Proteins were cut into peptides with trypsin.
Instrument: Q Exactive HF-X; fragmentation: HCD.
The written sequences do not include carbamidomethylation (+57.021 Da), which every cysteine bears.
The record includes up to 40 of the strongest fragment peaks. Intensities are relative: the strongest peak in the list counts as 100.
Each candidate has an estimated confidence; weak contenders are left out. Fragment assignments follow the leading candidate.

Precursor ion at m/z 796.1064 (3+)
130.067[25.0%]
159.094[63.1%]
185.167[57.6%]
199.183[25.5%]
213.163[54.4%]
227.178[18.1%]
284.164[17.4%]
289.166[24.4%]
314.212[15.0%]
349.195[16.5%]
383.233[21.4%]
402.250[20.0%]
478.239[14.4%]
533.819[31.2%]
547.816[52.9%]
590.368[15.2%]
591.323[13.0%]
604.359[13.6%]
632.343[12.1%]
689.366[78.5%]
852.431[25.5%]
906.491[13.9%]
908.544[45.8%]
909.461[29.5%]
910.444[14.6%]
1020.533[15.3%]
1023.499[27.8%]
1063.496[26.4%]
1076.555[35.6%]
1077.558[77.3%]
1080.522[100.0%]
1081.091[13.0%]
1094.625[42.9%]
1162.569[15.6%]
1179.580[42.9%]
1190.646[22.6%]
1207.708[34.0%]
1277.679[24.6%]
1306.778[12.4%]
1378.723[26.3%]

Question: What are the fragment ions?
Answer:
289.166,y3 +GGR
402.250,y4 +I
632.343,y6 +TE
689.366,y7 +G
852.431,y8 +Y
909.461,y9 +G
1023.499,y10 +N
1080.522,y11 +G
1179.580,y12 +V
227.178,b2 +IL
908.544,b8
1094.625,b9 +W
547.816,b9++
1207.708,b10 +L
604.359,b10++
1306.778,b11 +V
1063.496,y11-NH3
1162.569,y12-NH3
199.183,a2
185.167,internal LV-CO
213.163,internal LV
159.094,imm W

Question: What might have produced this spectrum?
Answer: ILNSRPINWLVGNGYGTEIGGR [99%]

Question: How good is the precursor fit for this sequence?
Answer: m/z calculated: 796.0924. Resulting error: +17.6 ppm.